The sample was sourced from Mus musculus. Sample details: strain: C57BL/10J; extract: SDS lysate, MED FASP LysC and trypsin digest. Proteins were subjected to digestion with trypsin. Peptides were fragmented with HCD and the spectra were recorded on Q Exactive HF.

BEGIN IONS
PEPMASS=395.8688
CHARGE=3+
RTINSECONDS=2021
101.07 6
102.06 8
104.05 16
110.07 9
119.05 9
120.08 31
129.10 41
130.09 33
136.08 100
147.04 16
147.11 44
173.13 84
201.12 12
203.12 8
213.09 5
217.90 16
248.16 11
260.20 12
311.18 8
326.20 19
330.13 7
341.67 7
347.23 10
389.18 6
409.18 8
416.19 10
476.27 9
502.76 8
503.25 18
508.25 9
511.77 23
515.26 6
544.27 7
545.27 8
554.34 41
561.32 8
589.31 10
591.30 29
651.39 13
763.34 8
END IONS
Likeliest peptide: YQRDFESLK, very high
Modified residues: none | Molecular formula: C53H80N14O17 | Monoisotopic mass: 1184.5826 Da | Mass error: +1.7 ppm | Backbone bonds with an ion: 5 of 8
Peak assignments:
101.07,imm(Q)
102.06,imm(E)
120.08,imm(F)
129.10,y1-18
130.09,y1-17
136.08,imm(Y)
147.11,y1
260.20,y2
347.23,y3
476.27,y4
502.76,y8-18^2
503.25,y8-17^2
511.77,y8^2